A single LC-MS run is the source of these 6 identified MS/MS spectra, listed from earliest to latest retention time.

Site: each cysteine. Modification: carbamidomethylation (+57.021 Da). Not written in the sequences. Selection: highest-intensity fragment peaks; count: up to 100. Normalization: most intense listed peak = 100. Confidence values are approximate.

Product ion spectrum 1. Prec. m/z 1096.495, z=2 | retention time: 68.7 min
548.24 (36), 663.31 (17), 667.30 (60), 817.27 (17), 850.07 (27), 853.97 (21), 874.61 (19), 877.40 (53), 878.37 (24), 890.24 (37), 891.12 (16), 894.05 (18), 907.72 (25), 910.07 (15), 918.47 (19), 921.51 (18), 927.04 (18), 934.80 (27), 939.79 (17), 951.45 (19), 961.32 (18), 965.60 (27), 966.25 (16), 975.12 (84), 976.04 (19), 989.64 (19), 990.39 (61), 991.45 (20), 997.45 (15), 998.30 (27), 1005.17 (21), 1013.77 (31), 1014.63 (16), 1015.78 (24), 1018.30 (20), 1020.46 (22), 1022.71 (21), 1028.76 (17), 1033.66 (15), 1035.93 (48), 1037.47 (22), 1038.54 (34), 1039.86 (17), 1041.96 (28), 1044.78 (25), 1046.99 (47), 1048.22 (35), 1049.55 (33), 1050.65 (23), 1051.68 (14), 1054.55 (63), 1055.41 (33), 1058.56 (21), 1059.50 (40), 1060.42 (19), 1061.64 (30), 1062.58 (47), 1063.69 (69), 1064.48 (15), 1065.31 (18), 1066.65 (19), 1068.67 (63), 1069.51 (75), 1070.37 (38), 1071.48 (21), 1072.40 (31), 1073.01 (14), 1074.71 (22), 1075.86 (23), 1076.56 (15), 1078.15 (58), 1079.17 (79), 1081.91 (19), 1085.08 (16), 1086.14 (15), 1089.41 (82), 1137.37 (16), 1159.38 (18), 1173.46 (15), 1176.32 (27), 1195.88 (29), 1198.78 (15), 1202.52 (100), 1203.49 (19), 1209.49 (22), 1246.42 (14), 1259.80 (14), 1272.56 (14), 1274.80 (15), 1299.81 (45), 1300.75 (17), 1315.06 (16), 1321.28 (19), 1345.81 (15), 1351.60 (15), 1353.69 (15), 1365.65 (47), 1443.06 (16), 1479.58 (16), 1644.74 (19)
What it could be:
1) NEPEEDIYLPDTIDMGGAGR (confidence 90%)
Modified residues: none
Explained intensity: 20%
Bond coverage: 7 of 19
Fragment matches:
548.24 y6
663.31 y7
877.40 y9
878.37 y9 iso1
975.12 y18^2
990.39 b8
991.45 b8 iso1
1089.41 y11
1202.52 y12
1203.49 y12 iso1
1365.65 y13
1644.74 b14

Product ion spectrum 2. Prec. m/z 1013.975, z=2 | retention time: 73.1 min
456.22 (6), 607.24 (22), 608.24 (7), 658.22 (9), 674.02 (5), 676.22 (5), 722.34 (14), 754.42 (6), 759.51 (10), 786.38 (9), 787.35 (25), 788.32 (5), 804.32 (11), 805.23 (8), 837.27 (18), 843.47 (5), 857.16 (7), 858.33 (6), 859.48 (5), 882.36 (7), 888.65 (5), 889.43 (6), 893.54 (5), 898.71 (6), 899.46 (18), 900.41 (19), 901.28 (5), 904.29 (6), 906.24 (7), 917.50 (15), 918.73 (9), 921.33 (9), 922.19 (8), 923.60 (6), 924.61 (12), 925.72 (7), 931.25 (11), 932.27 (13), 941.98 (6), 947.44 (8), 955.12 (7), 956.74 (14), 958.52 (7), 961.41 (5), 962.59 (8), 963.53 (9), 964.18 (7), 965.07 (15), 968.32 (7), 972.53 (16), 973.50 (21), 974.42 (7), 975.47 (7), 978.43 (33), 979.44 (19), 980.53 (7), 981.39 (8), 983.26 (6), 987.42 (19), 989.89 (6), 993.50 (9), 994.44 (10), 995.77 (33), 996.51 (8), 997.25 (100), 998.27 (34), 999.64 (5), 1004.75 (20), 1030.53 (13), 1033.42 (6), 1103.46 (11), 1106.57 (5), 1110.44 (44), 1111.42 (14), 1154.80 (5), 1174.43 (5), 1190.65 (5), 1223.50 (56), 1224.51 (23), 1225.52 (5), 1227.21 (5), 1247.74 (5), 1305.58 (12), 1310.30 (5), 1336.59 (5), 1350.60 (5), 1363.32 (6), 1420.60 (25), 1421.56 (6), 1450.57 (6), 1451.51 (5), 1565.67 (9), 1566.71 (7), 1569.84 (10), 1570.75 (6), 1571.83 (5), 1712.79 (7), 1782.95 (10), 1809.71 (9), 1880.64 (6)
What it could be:
1) AGSVFDNILICDDPEYAK (confidence 99%)
Modified residues: only the fixed ones
Explained intensity: 52%
Bond coverage: 12 of 17
Fragment matches:
607.24 y5
608.24 y5 iso1
722.34 y6
786.38 b8-18
787.35 b8-17
788.32 b8-17 iso1
804.32 b8
837.27 y7
889.43 a9
899.46 b9-18
900.41 b9-17
901.28 b9-17 iso1
917.50 b9
978.43 y17^2
997.25 y8
998.27 y8 iso1
1004.75 p-18^2
1030.53 b10
1110.44 y9
1111.42 y9 iso1
1190.65 b11
1223.50 y10
1224.51 y10 iso1
1305.58 b12
1336.59 y11
1420.60 b13
1421.56 b13 iso1
1450.57 y12
1451.51 y12 iso1
1565.67 y13
1566.71 y13 iso1
1712.79 y14
1809.71 b16

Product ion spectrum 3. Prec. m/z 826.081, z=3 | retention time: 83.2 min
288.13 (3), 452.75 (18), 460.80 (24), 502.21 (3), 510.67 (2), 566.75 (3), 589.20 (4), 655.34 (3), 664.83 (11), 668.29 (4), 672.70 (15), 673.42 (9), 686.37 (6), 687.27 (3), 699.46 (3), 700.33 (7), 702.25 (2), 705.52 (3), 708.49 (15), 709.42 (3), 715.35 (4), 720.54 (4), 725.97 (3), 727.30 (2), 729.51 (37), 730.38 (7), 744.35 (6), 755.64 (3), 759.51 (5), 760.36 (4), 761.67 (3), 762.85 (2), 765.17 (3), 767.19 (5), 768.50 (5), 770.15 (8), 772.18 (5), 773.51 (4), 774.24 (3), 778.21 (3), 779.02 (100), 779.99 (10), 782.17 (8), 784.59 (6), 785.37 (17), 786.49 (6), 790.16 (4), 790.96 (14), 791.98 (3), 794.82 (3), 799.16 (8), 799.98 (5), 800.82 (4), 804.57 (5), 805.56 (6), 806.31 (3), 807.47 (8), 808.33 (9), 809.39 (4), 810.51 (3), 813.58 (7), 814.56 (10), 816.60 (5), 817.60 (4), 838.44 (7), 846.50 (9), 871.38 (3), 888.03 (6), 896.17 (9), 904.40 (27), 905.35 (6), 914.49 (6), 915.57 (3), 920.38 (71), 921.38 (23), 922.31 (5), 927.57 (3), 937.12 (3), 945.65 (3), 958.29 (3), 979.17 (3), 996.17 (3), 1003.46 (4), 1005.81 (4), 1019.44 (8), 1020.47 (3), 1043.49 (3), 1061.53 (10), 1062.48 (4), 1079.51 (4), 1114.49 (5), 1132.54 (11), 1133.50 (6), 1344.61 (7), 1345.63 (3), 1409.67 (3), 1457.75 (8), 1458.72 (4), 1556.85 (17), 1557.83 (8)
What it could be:
1) LGSEVTVVEFAPDIVPSM(ox)DGEIR (confidence 98%)
Modified residues: oxidation on M18
Explained intensity: 54%
Bond coverage: 9 of 22
Fragment matches:
288.13 y2
460.80 y8^2
589.20 y5
668.29 b7-18
672.70 y12^2 or b13^2
686.37 b7
687.27 b7 iso1
708.49 y13^2
729.51 b14^2
770.15 b15-18^2
779.02 b15^2
785.37 b8
786.49 b8 iso1
846.50 y15^2
896.17 y16^2
914.49 b9
915.57 b9 iso1
920.38 y8
921.38 y8 iso1
996.17 y18^2
1019.44 y9
1020.47 y9 iso1
1043.49 b10-18
1061.53 b10
1062.48 b10 iso1
1132.54 y10 or b11
1457.75 b14
1458.72 b14 iso1
1556.85 b15
1557.83 b15 iso1

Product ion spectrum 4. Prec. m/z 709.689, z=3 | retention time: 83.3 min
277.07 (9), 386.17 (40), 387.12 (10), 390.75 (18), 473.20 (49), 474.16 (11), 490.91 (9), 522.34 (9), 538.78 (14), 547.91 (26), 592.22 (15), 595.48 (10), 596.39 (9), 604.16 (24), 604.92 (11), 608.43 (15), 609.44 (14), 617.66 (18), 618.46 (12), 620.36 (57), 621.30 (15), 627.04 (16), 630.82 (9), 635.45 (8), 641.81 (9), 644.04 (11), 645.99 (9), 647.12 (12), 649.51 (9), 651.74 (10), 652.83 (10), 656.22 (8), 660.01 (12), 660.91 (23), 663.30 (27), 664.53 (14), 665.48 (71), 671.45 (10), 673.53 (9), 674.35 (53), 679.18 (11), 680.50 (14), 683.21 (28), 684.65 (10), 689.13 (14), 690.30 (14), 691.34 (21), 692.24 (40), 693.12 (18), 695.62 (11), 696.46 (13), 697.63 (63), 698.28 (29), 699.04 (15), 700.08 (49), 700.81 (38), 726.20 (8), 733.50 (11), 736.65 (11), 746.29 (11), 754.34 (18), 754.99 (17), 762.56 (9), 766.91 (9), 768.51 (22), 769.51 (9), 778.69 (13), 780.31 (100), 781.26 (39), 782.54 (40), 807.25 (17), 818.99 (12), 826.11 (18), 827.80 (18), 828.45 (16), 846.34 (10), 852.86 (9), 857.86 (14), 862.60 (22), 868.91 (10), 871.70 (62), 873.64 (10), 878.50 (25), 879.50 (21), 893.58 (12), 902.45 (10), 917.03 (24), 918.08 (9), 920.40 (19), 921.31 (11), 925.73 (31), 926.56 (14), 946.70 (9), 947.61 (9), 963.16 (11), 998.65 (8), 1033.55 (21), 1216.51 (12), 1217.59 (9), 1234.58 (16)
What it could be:
1) LYSLDAGSIINSLCFSPNR (confidence 99%)
Modified residues: only the fixed ones
Explained intensity: 40%
Bond coverage: 12 of 18
Fragment matches:
277.07 b2
386.17 y3
387.12 y3 iso1
473.20 y4
474.16 y4 iso1
547.91 y9^2
592.22 b5
620.36 y5
621.30 y5 iso1
660.91 y11^2
663.30 b6
665.48 b13-18^2
674.35 b13^2
754.34 b14^2
768.51 y14^2
780.31 y6
781.26 y6 iso1
826.11 y15^2
871.70 b16^2
902.45 b9-18
920.40 b9
921.31 b9 iso1
925.73 y17^2
1033.55 b10
1234.58 b12

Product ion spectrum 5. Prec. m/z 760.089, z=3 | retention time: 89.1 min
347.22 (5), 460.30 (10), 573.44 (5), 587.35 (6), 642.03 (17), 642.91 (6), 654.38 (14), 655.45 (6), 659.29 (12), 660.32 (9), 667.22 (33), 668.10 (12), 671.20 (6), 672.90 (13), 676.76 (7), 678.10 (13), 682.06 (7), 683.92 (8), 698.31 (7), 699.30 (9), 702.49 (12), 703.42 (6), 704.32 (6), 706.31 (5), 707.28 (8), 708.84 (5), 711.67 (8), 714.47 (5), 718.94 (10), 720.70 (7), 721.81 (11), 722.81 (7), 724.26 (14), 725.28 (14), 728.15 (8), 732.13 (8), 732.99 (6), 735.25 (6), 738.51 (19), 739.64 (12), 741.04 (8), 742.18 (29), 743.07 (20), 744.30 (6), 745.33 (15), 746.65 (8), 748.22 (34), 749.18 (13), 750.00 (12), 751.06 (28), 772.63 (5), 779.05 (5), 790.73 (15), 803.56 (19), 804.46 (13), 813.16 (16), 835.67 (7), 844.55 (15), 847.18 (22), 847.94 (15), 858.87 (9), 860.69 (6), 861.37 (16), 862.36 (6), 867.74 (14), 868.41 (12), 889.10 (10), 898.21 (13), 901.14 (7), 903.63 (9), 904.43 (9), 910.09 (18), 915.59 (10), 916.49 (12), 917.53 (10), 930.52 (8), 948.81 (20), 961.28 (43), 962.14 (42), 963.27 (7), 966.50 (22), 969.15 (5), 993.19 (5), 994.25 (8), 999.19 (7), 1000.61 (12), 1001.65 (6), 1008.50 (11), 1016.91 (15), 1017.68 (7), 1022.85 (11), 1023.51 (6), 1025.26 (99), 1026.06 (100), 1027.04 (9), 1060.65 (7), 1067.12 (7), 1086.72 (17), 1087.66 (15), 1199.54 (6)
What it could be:
1) VALVTGITGQDGSYLTELLLSK (confidence 90%)
Modified residues: none
Explained intensity: 17%
Bond coverage: 10 of 21
Fragment matches:
347.22 y3
460.30 y4
573.44 y5
654.38 b7
655.45 b7 iso1
702.49 y6
703.42 y6 iso1
738.51 b15^2
803.56 y7
804.46 y7 iso1
813.16 y15^2
844.55 b17-18^2
898.21 y17^2
910.09 b18^2
916.49 y8
948.81 y18^2
966.50 b19^2
1199.54 b13

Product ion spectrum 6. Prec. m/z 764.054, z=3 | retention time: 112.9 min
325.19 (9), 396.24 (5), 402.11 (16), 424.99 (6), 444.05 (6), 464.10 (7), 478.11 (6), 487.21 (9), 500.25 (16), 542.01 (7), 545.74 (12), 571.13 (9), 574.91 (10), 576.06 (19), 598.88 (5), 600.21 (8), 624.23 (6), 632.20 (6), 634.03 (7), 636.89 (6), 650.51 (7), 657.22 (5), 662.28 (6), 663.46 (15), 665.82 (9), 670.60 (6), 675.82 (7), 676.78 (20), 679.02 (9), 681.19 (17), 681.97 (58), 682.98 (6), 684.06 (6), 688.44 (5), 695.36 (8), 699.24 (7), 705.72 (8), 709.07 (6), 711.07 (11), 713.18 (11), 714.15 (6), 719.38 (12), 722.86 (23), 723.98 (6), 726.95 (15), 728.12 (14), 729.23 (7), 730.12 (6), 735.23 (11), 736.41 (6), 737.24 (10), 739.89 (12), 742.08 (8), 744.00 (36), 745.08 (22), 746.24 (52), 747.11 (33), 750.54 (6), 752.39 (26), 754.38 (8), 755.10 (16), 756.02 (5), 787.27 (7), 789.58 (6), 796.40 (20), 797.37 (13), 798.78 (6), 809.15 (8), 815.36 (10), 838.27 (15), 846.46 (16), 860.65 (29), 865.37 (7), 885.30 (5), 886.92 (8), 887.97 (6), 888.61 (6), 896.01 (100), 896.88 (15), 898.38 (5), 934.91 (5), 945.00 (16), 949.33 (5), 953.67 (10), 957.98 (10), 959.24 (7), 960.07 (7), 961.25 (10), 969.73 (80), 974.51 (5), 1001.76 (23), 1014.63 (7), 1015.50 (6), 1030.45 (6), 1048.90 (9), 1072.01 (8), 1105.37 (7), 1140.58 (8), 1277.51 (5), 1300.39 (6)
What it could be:
1) (pyro)-QVAAFAQFGSDLDAATQALLNR (confidence 99%)
Modified residues: cyclisation to pyroglutamate on the N-terminus
Explained intensity: 30%
Bond coverage: 9 of 21
Fragment matches:
325.19 a4
402.11 y3
500.25 b5
571.13 b6
699.24 b7
722.86 y14^2
796.40 y15^2
815.36 y7
846.46 b8
860.65 y16^2
896.01 y17^2
945.00 b19^2
969.73 y18^2
1001.76 b20^2
1105.37 b11

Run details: Protease for the digest: trypsin. The fragmentation method was CID. Fragment masses are of low resolution, good to about 0.5 m/z.